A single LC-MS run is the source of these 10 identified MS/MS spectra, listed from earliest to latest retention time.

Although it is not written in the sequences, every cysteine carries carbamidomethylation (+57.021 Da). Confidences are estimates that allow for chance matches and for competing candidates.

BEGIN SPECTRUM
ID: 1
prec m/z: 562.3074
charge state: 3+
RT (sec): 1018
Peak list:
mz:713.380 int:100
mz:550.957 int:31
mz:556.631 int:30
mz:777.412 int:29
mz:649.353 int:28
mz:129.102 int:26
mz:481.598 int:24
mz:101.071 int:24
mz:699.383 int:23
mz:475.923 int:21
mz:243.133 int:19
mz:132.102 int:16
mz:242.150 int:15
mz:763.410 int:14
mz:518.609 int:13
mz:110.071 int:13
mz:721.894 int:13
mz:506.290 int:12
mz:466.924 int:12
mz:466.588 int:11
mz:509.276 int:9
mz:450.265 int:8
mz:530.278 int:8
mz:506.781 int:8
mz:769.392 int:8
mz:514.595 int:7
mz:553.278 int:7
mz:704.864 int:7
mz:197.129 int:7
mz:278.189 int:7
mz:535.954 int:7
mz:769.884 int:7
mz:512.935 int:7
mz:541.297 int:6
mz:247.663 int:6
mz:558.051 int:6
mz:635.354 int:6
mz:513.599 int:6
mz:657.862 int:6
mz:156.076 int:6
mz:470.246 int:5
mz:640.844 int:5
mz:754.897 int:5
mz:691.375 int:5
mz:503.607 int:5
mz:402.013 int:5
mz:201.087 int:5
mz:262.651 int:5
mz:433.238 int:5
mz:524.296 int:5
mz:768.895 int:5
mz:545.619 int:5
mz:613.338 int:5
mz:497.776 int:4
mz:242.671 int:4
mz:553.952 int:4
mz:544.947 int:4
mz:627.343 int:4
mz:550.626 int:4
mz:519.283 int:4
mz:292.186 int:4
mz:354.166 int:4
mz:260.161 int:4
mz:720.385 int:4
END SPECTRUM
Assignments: 713.380 [b12^2]; 556.631 [precursor-NH3^3]; 777.412 [b13^2]; 649.353 [b11^2]; 101.071 [Q immonium]; 699.383 [y6-NH3]; 243.133 [y2-NH3]; 132.102 [y1]; 242.150 [y2-H2O]; 769.392 [b13-NH3^2+i]; 704.864 [b12-NH3^2]; 247.663 [b4-H2O^2]; 640.844 [b11-NH3^2]; 768.895 [b13-NH3^2]; 292.186 [b5^2]; 260.161 [y2]
Top candidate: RQKVAEQERTAQQL [strong]; EIQRVRTQEREQI [very weak]
More than one sequence is compatible with the scan.
Calculated monoisotopic mass: 1683.9016 Da
Explained intensity: 45%
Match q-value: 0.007
Precursor neutral mass: 1683.900 Da

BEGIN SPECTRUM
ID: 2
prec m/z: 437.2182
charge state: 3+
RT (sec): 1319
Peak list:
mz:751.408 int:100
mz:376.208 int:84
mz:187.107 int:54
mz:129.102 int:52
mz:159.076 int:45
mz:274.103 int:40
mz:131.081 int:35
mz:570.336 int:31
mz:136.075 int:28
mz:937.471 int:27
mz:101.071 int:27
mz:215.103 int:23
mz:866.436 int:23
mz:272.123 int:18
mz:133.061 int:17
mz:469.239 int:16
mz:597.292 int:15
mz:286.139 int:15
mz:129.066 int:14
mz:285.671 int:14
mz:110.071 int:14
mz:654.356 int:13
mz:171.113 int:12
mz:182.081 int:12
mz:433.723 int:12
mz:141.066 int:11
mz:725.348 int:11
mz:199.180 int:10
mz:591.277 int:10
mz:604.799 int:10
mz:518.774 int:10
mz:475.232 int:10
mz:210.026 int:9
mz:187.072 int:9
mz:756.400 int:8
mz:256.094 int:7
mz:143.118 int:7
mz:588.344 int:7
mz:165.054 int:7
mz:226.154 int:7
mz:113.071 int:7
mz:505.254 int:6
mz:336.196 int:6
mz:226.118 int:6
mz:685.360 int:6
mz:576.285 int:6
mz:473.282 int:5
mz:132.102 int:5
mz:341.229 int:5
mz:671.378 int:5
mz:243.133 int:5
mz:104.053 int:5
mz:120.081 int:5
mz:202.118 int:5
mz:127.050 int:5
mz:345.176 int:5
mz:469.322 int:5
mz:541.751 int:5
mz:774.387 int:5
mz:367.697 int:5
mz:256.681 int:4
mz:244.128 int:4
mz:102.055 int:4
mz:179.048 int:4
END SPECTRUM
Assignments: 751.408 [y6]; 376.208 [y6^2]; 187.107 [internal-DV-CO]; 159.076 [b2]; 274.103 [b3]; 131.081 [a2]; 570.336 [internal-PSRTK]; 136.075 [Y immonium]; 937.471 [y8]; 215.103 [internal-DV]; 866.436 [y7]; 272.123 [internal-GDV]; 469.239 [y8^2]; 286.139 [internal-DVA]; 654.356 [y5]; 171.113 [internal-VA]; 182.081 [y1]; 433.723 [y7^2]; 141.066 [b2-H2O]; 604.799 [y11^2]; 518.774 [y9^2]; 187.072 [internal-AD]; 256.094 [b3-H2O]; 143.118 [internal-VA-CO]; 576.285 [y10^2]; 473.282 [internal-SRTK]; 367.697 [y6-NH3^2]
Top candidate: TGDVADPSRTKY [very strong]
Calculated monoisotopic mass: 1308.6310 Da
Explained intensity: 66%
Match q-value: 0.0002
Precursor neutral mass: 1308.633 Da

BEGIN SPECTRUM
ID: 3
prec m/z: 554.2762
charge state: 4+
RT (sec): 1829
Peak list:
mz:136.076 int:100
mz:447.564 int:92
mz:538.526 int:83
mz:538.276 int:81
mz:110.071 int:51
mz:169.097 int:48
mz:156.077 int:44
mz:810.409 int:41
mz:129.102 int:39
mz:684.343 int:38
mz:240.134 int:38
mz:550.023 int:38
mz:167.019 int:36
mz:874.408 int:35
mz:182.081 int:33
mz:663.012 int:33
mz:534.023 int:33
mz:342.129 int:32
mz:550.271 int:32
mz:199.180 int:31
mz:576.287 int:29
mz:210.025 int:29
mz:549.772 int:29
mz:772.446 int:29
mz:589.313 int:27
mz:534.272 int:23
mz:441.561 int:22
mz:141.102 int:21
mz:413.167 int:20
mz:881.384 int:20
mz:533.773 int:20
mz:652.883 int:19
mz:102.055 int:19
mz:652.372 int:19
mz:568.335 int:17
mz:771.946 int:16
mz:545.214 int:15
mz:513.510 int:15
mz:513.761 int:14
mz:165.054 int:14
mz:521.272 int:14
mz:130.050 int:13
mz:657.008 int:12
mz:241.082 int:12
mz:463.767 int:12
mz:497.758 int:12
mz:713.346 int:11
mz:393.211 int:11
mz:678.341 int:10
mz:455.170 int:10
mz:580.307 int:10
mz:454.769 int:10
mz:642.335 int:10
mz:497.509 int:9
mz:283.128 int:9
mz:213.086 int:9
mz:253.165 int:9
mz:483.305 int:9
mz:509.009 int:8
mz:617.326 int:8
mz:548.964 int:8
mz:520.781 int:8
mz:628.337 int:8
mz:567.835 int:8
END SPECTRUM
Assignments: 136.076 [Y immonium]; 447.564 [y10^3]; 538.526 [precursor-CH4SO^4+i]; 538.276 [precursor-CH4SO^4]; 110.071 [H immonium]; 810.409 [b7-CH4SO]; 550.023 [precursor-NH3^4]; 874.408 [b7]; 182.081 [y1]; 550.271 [precursor-NH3^4+i]; 576.287 [y4]; 549.772 [precursor-H2O^4]; 102.055 [E immonium]; 713.346 [y5]; 678.341 [b16^3]; 253.165 [b2-NH3]; 483.305 [b4]
Top candidate: IRVNM[+15.9949]EDLREQTHTRHY [strong]
Calculated monoisotopic mass: 2213.0760 Da
Explained intensity: 44%
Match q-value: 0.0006
Precursor neutral mass: 2213.076 Da

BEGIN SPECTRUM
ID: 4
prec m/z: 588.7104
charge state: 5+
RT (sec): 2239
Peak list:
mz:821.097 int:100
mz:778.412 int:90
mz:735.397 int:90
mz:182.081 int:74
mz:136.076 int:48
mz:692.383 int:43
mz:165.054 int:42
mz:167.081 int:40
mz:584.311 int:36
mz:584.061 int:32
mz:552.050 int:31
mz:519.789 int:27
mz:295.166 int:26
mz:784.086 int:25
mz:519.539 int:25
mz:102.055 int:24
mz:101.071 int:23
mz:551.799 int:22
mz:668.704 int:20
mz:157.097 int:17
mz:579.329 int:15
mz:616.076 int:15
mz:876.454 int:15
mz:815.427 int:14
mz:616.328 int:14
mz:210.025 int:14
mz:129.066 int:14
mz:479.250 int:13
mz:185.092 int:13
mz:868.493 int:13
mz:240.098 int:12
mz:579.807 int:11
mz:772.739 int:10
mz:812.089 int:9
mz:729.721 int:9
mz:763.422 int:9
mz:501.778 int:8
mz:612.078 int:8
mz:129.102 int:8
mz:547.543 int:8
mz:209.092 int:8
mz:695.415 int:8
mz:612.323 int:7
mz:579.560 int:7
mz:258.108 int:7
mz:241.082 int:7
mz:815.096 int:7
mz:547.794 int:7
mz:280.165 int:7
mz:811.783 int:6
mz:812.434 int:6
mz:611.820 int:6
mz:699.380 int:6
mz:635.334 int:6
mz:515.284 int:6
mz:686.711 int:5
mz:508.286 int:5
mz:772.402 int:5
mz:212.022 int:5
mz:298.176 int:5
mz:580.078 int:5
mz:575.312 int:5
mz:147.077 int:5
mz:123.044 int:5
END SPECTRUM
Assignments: 821.097 [b22^3]; 778.412 [b21^3]; 735.397 [b20^3]; 182.081 [y1]; 136.076 [Y immonium]; 692.383 [b19^3]; 167.081 [internal-PS-H2O]; 295.166 [y2]; 102.055 [E immonium]; 101.071 [Q immonium]; 668.704 [b18^3]; 157.097 [internal-PS-CO]; 579.329 [b15^3]; 479.250 [y4]; 185.092 [internal-PS]; 868.493 [b15^2]; 240.098 [internal-EQ-H2O]; 763.422 [b13^2]; 695.415 [b6]; 258.108 [internal-EQ]; 280.165 [internal-PSL-H2O]; 699.380 [b12^2]; 635.334 [b11^2]; 298.176 [internal-PSL]
Top candidate: IARKPEDRSSEKKPLPGNAEEQPSLY [strong]
Calculated monoisotopic mass: 2938.5148 Da
Explained intensity: 58%
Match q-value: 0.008
Precursor neutral mass: 2938.516 Da

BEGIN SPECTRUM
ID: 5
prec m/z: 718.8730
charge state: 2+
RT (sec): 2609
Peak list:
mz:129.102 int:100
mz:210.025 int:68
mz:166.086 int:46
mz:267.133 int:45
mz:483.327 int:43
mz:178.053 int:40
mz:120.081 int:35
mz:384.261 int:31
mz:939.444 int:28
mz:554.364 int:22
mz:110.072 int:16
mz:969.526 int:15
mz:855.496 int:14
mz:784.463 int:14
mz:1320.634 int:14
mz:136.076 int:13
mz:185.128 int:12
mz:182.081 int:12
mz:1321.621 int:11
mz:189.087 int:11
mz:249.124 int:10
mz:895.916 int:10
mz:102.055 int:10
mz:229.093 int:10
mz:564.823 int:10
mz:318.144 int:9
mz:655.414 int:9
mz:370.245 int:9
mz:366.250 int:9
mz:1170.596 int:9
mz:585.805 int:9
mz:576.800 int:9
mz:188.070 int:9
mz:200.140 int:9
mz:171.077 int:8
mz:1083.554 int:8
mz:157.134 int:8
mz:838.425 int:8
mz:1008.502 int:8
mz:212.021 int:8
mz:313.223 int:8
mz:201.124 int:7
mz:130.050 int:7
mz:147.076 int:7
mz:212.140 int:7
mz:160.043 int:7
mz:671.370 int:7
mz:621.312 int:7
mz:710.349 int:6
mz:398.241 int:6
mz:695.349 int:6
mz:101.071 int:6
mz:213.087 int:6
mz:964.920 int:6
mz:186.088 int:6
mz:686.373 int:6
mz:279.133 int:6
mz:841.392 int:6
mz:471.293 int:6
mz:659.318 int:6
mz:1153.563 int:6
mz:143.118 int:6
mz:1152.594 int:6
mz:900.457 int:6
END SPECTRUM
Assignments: 166.086 [y1]; 267.133 [y2]; 483.327 [b5]; 120.081 [F immonium]; 384.261 [b4]; 554.364 [b6]; 969.526 [b10]; 855.496 [b9]; 784.463 [b8]; 185.128 [b2]; 249.124 [y2-H2O]; 102.055 [E immonium]; 655.414 [b7]; 370.245 [internal-AKAV]; 366.250 [b4-H2O]; 1170.596 [b12]; 585.805 [b12^2]; 576.800 [b12-H2O^2]; 157.134 [a2]; 313.223 [b3]; 710.349 [precursor-NH3^2]; 1152.594 [b12-H2O]
Top candidate: LAKAVATEANNSTF [very strong]
Calculated monoisotopic mass: 1435.7307 Da
Explained intensity: 41%
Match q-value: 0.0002
Precursor neutral mass: 1435.731 Da

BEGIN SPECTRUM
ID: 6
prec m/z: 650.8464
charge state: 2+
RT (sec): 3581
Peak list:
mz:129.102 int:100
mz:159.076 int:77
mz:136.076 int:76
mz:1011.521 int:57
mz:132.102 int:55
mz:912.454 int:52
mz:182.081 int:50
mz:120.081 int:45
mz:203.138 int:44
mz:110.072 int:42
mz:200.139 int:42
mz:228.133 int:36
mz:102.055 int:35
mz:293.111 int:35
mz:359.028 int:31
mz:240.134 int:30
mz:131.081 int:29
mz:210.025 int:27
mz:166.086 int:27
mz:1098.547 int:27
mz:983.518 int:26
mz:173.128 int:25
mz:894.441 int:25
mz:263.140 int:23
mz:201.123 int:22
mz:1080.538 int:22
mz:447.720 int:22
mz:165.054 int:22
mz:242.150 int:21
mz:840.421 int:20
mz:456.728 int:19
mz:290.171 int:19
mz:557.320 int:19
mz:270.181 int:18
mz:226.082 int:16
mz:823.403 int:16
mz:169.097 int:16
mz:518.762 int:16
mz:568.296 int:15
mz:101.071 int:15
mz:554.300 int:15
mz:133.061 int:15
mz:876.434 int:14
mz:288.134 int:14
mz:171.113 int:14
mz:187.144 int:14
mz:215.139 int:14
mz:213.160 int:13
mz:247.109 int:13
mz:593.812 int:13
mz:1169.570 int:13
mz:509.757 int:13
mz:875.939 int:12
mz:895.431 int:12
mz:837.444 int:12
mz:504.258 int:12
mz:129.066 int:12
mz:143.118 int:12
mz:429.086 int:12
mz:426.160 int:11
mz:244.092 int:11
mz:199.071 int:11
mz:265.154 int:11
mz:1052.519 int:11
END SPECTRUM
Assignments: 1011.521 [b10]; 132.102 [y1]; 912.454 [b9]; 203.138 [y2]; 102.055 [a1]; 1098.547 [b11]; 983.518 [a10]; 894.441 [b9-H2O]; 1080.538 [b11-H2O]; 447.720 [b9-H2O^2]; 242.150 [internal-AAV]; 456.728 [b9^2]; 290.171 [y3]; 226.082 [b2-H2O]; 823.403 [b8-H2O]; 1169.570 [b12]; 895.431 [b9-NH3]; 426.160 [b4-H2O]; 244.092 [b2]
Top candidate: ENEAVRAAAVSAL [strong]
Calculated monoisotopic mass: 1299.6783 Da
Explained intensity: 31%
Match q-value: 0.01
Precursor neutral mass: 1299.678 Da

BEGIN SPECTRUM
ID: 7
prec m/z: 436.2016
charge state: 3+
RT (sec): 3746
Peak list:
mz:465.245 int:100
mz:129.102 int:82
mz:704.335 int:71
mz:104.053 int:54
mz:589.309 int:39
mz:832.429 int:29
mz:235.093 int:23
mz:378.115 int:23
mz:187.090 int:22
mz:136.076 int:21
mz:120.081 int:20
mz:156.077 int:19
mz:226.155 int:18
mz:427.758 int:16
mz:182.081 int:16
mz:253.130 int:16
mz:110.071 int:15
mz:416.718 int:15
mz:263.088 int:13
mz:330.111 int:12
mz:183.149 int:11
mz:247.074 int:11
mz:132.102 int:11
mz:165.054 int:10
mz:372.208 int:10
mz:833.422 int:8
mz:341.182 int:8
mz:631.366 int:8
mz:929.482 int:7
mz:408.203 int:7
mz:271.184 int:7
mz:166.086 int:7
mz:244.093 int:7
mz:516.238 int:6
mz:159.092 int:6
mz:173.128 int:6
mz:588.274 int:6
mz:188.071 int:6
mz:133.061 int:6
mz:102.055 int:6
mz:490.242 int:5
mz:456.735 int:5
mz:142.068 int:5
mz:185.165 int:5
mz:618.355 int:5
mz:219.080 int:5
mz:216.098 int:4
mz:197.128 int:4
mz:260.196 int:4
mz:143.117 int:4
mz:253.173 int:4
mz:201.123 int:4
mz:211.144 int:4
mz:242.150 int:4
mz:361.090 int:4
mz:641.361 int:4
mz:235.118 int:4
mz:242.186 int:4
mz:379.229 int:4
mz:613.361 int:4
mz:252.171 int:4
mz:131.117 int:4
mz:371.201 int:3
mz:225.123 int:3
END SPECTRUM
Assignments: 465.245 [y7^2]; 704.335 [y5]; 104.053 [M immonium]; 589.309 [y4]; 832.429 [y6]; 235.093 [a2]; 378.115 [b3]; 226.155 [internal-PK]; 416.718 [y6^2]; 263.088 [b2]; 247.074 [internal-MD]; 341.182 [internal-DPK]; 929.482 [y7]; 408.203 [y6-NH3^2]; 159.092 [W immonium]; 588.274 [y9^2]; 102.055 [E immonium]; 490.242 [y3]; 456.735 [y7-NH3^2]; 219.080 [internal-MD-CO]; 371.201 [internal-DVR]
Top candidate: MMDPKDVREW [very strong]
Calculated monoisotopic mass: 1305.5846 Da
Explained intensity: 52%
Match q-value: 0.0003
Precursor neutral mass: 1305.583 Da

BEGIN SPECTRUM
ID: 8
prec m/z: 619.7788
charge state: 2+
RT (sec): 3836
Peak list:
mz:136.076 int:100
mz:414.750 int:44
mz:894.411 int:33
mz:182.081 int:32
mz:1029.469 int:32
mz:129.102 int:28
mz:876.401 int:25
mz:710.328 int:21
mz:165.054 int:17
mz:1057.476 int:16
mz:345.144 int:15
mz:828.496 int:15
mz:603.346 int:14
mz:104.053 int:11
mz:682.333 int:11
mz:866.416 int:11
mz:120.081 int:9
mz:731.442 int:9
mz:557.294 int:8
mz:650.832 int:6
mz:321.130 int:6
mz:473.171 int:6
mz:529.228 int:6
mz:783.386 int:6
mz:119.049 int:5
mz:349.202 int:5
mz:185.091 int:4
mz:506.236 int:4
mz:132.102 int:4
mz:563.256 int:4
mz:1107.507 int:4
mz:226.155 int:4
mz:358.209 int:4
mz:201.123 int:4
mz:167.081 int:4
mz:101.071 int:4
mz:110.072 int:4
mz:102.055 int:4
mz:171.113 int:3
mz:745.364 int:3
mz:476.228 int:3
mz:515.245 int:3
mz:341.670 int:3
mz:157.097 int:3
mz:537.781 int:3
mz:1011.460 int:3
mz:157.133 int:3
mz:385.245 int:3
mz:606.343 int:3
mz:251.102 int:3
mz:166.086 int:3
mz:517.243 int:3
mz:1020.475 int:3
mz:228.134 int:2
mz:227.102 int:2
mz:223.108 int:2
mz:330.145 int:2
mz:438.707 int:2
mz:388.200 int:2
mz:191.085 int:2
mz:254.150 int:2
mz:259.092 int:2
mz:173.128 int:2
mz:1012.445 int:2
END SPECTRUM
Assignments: 136.076 [Y immonium]; 894.411 [b8]; 182.081 [y1]; 876.401 [b8-H2O]; 710.328 [b6]; 1057.476 [b9]; 345.144 [y2]; 104.053 [M immonium]; 682.333 [a6]; 866.416 [a8]; 120.081 [F immonium]; 529.228 [y4]; 185.091 [internal-PS]; 563.256 [b5]; 1107.507 [y9]; 167.081 [internal-PS-H2O]; 476.228 [b4]; 157.097 [internal-PS-CO]; 251.102 [internal-SY]; 1020.475 [y8]; 223.108 [internal-SY-CO]; 438.707 [b8-H2O^2]; 191.085 [a2]
Top candidate: MSTRSFPSYY [very strong]
Calculated monoisotopic mass: 1237.5438 Da
Explained intensity: 54%
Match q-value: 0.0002
Precursor neutral mass: 1237.543 Da

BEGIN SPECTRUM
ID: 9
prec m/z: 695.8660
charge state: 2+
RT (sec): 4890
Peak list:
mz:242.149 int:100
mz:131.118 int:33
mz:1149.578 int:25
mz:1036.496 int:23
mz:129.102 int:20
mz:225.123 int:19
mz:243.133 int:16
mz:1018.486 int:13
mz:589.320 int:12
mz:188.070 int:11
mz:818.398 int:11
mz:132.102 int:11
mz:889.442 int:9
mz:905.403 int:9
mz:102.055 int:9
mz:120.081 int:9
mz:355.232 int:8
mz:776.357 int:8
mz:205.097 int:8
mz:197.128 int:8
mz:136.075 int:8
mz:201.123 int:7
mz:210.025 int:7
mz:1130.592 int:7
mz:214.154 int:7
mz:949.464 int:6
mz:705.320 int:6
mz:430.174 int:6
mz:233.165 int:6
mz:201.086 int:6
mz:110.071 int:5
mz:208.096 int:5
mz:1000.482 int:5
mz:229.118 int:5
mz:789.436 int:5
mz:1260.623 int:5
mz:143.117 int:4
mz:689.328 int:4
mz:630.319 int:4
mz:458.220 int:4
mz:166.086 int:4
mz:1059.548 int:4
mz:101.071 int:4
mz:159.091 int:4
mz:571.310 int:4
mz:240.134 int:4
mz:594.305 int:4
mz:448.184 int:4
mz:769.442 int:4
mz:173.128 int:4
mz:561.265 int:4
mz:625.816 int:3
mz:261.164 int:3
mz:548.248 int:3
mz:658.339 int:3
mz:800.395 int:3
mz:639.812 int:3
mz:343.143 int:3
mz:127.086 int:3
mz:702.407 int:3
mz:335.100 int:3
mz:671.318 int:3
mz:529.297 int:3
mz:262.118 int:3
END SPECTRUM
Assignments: 242.149 [b2]; 1149.578 [y10]; 1036.496 [y9]; 225.123 [b2-NH3]; 243.133 [y2-H2O]; 1018.486 [y9-H2O]; 589.320 [y5]; 132.102 [y1]; 102.055 [E immonium]; 355.232 [b3]; 201.123 [internal-IS]; 1130.592 [b10]; 214.154 [a2]; 949.464 [y8]; 201.086 [internal-EA]; 789.436 [y7]; 1260.623 [y11-NH3]; 689.328 [b6]; 630.319 [b11^2]; 1059.548 [b9]; 101.071 [Q immonium]; 571.310 [y5-H2O]; 448.184 [internal-ISCS]; 173.128 [internal-IS-CO]; 702.407 [y6]; 335.100 [internal-SCS]; 671.318 [b6-H2O]
Top candidate: LQISCSLKEAEL [very strong]
Calculated monoisotopic mass: 1389.7174 Da
Explained intensity: 57%
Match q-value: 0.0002
Precursor neutral mass: 1389.717 Da

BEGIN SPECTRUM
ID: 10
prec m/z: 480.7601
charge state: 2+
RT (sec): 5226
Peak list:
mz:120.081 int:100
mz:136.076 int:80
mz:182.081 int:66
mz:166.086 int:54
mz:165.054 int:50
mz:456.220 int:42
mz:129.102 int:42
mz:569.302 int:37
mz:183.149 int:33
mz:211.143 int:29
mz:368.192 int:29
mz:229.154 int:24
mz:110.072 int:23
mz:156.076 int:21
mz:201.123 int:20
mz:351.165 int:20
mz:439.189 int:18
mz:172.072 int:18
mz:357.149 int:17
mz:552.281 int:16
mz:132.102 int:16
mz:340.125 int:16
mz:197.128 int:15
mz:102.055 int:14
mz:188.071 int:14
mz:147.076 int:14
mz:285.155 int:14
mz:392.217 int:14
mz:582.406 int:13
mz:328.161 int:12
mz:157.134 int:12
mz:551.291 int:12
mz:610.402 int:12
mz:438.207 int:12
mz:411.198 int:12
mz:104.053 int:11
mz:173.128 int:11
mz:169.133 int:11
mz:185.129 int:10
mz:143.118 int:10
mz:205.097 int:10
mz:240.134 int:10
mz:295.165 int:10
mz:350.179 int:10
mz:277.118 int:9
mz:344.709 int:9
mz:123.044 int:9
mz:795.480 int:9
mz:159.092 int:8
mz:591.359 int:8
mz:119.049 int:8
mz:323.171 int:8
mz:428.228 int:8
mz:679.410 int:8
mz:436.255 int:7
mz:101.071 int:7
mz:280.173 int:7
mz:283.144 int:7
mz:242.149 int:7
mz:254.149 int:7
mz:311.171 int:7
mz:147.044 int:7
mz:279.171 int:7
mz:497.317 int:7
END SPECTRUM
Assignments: 136.076 [Y immonium]; 182.081 [y1]; 456.220 [b4]; 569.302 [b5]; 439.189 [b4-NH3]; 357.149 [b3]; 552.281 [b5-NH3]; 340.125 [b3-NH3]; 392.217 [y3]; 328.161 [internal-NNV]; 551.291 [b5-H2O]; 438.207 [b4-H2O]; 295.165 [y2]; 101.071 [a1]
Top candidate: QNNVLPLY [very strong]
Calculated monoisotopic mass: 959.5076 Da
Explained intensity: 30%
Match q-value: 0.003
Precursor neutral mass: 959.506 Da

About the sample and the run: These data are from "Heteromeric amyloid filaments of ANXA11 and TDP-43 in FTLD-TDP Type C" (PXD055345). This one is from Homo sapiens. Sarkosyl-insoluble filaments were extracted from cortex of individuals with FTLD-TDP Type C and analysed by chymotryptic peptide mass spectrometry. The aim was to identify the proteins that make up the filaments, including ANXA11 together with TDP-43. Runs are STAGE-tip peptide fractions from two individuals. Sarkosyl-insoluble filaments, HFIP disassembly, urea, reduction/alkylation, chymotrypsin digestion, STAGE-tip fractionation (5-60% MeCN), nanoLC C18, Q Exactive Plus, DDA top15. Peptides were generated by digestion with chymotrypsin. Instrument = Q Exactive Plus; fragmentation = HCD.